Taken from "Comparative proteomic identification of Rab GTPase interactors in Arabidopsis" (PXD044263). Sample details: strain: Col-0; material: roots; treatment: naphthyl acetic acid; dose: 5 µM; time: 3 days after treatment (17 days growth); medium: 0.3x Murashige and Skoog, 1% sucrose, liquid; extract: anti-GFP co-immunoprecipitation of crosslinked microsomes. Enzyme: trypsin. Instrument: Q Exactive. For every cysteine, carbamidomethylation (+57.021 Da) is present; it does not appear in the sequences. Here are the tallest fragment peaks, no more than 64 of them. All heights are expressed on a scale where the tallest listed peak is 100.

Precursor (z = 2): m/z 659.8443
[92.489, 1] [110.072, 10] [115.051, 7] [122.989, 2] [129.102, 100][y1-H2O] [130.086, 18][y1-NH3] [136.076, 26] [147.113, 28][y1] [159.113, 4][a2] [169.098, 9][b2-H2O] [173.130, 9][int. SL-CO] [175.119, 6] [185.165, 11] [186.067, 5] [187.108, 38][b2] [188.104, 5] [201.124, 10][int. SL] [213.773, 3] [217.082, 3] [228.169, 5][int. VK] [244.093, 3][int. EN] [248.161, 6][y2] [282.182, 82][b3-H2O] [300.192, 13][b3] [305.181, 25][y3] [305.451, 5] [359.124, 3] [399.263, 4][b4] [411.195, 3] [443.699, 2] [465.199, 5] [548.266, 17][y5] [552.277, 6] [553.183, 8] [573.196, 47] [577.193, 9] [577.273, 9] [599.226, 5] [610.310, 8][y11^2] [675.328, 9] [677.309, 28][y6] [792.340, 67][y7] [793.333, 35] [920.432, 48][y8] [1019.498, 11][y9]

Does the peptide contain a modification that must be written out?
Yes: deamidation on N6.

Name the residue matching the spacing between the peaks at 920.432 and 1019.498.
The gap equals 99.066 and corresponds to valine (V), which has a residue mass of 99.068.

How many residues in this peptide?
A total of 12 residues.

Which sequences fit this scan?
{"VSLVKN[+0.9840]ENEGTK": "confident"}